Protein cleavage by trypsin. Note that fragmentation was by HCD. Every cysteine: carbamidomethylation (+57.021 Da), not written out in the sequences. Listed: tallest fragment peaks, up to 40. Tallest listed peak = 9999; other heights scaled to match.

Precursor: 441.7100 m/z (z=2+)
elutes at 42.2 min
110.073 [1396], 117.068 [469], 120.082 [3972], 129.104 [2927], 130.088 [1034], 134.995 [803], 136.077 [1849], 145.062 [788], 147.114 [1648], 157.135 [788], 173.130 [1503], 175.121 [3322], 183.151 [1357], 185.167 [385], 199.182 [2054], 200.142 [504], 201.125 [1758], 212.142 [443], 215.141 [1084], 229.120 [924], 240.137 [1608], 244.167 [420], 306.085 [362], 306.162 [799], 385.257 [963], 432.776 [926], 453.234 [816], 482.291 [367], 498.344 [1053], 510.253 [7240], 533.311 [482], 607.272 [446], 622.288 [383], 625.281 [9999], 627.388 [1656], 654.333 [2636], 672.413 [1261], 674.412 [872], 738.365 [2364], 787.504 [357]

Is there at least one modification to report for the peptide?
None to report.

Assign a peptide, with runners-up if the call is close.
GSLDGFMR
Conf.: 90%

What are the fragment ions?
{"y(5)": 625.281, "y(4)": 510.253, "Imm-F": 120.082, "y(1)": 175.121, "y(6)": 738.365, "internal-SL": 201.125, "b(3)-H2O": 240.137, "internal-SL-CO": 173.130, "internal-LD": 229.120, "y(3)": 453.234, "y(2)": 306.162, "b(2)": 145.062, "a(2)": 117.068, "y(5)-H2O": 607.272}

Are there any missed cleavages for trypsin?
There are none.

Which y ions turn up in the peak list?
y1, y2, y3, y4, y5 and y6.

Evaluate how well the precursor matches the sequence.
Theoretical m/z = 441.7105, thus error = -1.2 ppm.

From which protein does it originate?
A-kinase anchor protein 8 (AKAP8, O43823), residues 181 to 188.